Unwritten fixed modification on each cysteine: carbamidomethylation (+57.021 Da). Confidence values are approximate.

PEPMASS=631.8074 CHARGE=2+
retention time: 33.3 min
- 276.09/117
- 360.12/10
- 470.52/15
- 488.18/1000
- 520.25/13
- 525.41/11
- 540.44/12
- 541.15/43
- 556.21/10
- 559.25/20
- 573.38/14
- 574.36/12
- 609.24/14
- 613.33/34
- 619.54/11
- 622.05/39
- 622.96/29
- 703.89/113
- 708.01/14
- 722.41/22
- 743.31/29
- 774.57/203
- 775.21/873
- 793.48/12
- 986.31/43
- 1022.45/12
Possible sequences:
1. (ac)-AAADVAYAPPM(ox)K: 90%
Molecular formula: C56H87N13O18S | Theoretical neutral mass: 1261.6013 Da | Matched intensity: 75% | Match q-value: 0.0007 | From protein: Small ribosomal subunit protein uS10 (RPS20, P35686) | Residues: 2-13 | Taxon: Oryza sativa | Residues the ladder does not order: A1-A6, P9-K12
Identified fragments: 276.09 -> y2-H2O | 488.18 -> y4 | 559.25 -> y5 | 722.41 -> y6 | 775.21 -> b8

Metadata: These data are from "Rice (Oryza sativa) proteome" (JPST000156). Organism of origin: Oryza sativa. Sample details: material: undifferentiated cultured cells; extract: tryptic digest; fraction: SCX flow-through. Peptides were generated by digestion with trypsin. The mass spectrometer used was LTQ Orbitrap, with CID as the fragmentation method. Fragment masses are of low resolution, good to about 0.5 m/z.